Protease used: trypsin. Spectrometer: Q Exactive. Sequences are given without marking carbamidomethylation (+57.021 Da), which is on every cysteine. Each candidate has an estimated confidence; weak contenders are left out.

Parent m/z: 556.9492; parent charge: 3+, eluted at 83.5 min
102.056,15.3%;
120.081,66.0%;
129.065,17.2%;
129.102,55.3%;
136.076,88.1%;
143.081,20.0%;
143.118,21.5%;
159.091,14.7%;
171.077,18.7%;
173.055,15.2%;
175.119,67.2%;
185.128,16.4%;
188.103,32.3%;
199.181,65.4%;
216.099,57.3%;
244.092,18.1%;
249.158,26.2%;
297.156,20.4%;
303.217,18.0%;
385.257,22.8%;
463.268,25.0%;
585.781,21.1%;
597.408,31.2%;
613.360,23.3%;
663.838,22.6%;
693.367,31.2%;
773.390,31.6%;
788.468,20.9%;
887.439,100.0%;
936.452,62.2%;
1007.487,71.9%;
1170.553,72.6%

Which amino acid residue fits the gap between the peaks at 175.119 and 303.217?
The difference is 128.098, which corresponds to lysine (K), residue mass 128.095.

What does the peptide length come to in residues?
Residue count: 14.

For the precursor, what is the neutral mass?
1667.826 Da, calculated as (m/z − 1.00728) × 3.

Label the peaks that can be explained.
175.12 [y1 +R] | 303.22 [y2 +K] | 693.37 [y5 +FNE] | 936.45 [y7 +NE] | 1007.49 [y8 +A] | 1170.55 [y9 +Y] | 585.78 [y9²⁺] | 216.10 [b2 +NT] | 188.10 [a2] | 244.09 [int. NE] | 102.06 [E immonium] | 120.08 [F immonium] | 136.08 [Y immonium]

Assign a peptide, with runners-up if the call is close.
NTGIIYANEFNEKR 99%

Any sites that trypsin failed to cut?
1 (after K13).

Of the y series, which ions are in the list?
y1, y2, y5, y7, y8 and y9.

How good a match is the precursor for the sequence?
Error in ppm: -0.6 (calculated m/z 556.9495).

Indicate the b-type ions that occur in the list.
b2.